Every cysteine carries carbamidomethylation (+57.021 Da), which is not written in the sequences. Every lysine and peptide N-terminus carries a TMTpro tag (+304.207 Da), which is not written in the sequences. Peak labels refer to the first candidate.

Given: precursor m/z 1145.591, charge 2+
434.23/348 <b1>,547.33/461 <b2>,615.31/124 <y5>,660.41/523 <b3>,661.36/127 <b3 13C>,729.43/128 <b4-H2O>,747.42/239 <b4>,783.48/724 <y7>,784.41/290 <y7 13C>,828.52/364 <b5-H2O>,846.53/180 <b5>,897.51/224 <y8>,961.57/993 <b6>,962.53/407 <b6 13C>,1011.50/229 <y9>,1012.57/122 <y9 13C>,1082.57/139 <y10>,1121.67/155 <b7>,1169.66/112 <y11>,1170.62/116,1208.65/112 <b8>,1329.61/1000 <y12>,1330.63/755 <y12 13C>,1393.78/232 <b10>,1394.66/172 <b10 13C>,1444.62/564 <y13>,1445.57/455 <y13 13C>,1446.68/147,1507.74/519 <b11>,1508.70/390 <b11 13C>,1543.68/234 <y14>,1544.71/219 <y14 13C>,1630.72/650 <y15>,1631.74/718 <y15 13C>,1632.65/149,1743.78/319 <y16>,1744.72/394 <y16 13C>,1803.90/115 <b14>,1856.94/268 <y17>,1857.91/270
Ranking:
- EILSVDCSANNPAQAQLR - firm
Formula: C89[13C]7H161N27[15N]2O33S
Explained intensity: 95%
Bond coverage: 13 of 17
Protein match: Clusterin (CLU, A0A5F7ZJ02)
Species: Macaca mulatta
Residues whose order the peaks leave open: P12-A13, A15-R18

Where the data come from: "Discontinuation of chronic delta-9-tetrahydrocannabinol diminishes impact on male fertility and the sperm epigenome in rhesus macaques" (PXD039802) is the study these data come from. Species sampled: Macaca mulatta. Sample conditions: run type: fraction series; material: seminal fluid; mixed conditions: pre-THC, moderate THC, heavy THC and post-discontinuation samples plus pooled reference. The proteins underwent trypsin digestion. Which instrument? Orbitrap Fusion. Fragments were measured at unit resolution, so match them within 0.5 m/z.